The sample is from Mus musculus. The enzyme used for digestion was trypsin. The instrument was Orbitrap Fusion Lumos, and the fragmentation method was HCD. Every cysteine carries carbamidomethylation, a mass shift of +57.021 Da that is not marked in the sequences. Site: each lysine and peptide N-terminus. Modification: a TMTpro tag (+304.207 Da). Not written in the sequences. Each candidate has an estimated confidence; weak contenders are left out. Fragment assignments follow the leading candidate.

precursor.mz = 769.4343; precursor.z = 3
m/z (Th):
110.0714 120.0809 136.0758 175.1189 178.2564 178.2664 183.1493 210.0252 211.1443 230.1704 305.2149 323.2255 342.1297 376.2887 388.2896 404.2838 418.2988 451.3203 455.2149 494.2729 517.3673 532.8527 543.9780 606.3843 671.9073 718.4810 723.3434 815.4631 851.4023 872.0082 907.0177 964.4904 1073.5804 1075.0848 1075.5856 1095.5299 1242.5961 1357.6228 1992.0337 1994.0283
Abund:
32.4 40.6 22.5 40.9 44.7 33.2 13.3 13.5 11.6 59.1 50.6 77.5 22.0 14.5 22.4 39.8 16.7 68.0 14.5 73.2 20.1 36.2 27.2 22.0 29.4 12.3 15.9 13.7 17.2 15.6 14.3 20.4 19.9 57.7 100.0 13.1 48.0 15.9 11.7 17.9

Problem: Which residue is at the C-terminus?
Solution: Residue: arginine (R).

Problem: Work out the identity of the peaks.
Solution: immonium F (120.0809), y1 (175.1189), tag ion (305.2149), a1 (376.2887), b1 (404.2838), y4 (494.2729), b2 (517.3673), b4^2 (532.8527), b5^2 (606.3843), b6^2 (671.9073), y7 (723.3434), y8 (851.4023), b11^2 (907.0177), y9 (964.4904), y10 (1095.5299), y11 (1242.5961), y12 (1357.6228)

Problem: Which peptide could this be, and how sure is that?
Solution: VIKDFMIQGGDFTAR, secure, 99%